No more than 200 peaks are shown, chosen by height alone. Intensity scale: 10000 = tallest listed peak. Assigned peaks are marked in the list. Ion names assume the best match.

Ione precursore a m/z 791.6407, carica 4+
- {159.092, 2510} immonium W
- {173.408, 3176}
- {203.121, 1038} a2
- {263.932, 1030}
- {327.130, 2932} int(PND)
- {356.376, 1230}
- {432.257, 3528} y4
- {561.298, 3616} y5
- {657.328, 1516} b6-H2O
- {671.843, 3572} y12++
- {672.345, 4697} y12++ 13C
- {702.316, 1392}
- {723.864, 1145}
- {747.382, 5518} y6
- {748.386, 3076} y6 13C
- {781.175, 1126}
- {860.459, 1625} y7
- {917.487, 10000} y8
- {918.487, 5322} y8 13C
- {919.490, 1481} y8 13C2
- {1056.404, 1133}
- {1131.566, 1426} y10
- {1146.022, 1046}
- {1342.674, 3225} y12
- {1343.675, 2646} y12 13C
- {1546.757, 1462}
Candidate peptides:
1) MVETTILDGTQWAVFEPNDVGLWEGVTR (prob. 0.90)
Mods: none
Elemental formula: C142H215N35O45S
Protein's organism: Ferrimicrobium acidiphilum
Measured neutral mass: 3162.534 Da
Residues the ladder does not order: M1-E16, P17-N18, D19-V20, G25-R28

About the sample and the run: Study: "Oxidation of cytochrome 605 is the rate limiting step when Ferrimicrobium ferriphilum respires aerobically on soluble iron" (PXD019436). The biological material was derived from Ferrimicrobium acidiphilum DSM 19497. Sample details: strain: DSM 19497; material: cells. Proteins were subjected to digestion with trypsin. The peptide ions were fragmented by HCD; the mass spectrometer was Orbitrap Fusion.